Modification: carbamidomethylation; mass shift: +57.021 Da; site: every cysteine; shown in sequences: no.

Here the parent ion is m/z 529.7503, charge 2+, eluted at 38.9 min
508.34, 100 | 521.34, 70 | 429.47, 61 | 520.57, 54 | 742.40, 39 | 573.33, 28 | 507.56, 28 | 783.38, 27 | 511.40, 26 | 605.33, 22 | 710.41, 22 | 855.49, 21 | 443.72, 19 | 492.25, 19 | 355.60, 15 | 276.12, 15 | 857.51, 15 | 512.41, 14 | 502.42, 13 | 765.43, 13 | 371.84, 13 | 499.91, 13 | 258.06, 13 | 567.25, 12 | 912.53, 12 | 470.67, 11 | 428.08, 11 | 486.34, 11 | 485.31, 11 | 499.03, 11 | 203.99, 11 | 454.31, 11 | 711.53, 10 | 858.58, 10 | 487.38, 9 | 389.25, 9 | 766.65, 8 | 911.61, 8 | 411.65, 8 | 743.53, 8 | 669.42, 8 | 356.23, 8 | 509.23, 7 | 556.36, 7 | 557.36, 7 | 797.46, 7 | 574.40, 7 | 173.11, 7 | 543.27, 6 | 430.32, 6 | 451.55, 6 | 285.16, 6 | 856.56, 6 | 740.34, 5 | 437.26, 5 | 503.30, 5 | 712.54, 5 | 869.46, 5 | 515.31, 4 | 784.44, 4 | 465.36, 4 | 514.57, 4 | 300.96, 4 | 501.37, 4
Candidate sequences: {"[Carbamyl]-CIHLSEEK": 0.90}
Molecular formula: C43H71N13O16S
Cleavages seen: 6 of 7
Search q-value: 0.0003
Protein match: Phosphoenolpyruvate carboxykinase (ATP) (pckA, P54418)
Location: 274-281
Measured neutral mass: 1057.486 Da
Explained peaks:
508.34, 100 = none | 521.34, 70 = none | 429.47, 61 = none | 520.57, 54 = parent-H2O²⁺ | 742.40, 39 = y(6) | 573.33, 28 = none | 507.56, 28 = none | 783.38, 27 = b(6) | 511.40, 26 = none | 605.33, 22 = y(5) | 710.41, 22 = none | 855.49, 21 = y(7) | 443.72, 19 = none | 492.25, 19 = y(4) | 355.60, 15 = none | 276.12, 15 = y(2) | 857.51, 15 = none | 512.41, 14 = none | 502.42, 13 = none | 765.43, 13 = b(6)-H2O | 371.84, 13 = y(6)²⁺ | 499.91, 13 = none | 258.06, 13 = none | 567.25, 12 = b(4) | 912.53, 12 = b(7) | 470.67, 11 = none | 428.08, 11 = none | 486.34, 11 = none | 485.31, 11 = none | 499.03, 11 = none | 203.99, 11 = b(1) | 454.31, 11 = b(3) | 711.53, 10 = none | 858.58, 10 = none | 487.38, 9 = none | 389.25, 9 = none | 766.65, 8 = none | 911.61, 8 = none | 411.65, 8 = none | 743.53, 8 = y(6) isotope | 669.42, 8 = none | 356.23, 8 = none | 509.23, 7 = none | 556.36, 7 = none | 557.36, 7 = none | 797.46, 7 = none | 574.40, 7 = none | 173.11, 7 = none | 543.27, 6 = none | 430.32, 6 = none | 451.55, 6 = none | 285.16, 6 = none | 856.56, 6 = y(7) isotope | 740.34, 5 = none | 437.26, 5 = none | 503.30, 5 = none | 712.54, 5 = none | 869.46, 5 = none | 515.31, 4 = none | 784.44, 4 = b(6) isotope | 465.36, 4 = none | 514.57, 4 = none | 300.96, 4 = none | 501.37, 4 = none

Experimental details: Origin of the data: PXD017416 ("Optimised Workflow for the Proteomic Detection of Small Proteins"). Species: Bacillus subtilis subsp. subtilis str. 168. The sample: strain: 168 trp+; material: cells; extract: Lys-C digest; method: LTQ Orbitrap Elite, CID. Spectra were acquired by CID fragmentation. The fragment scans are low resolution (about ±0.5 m/z).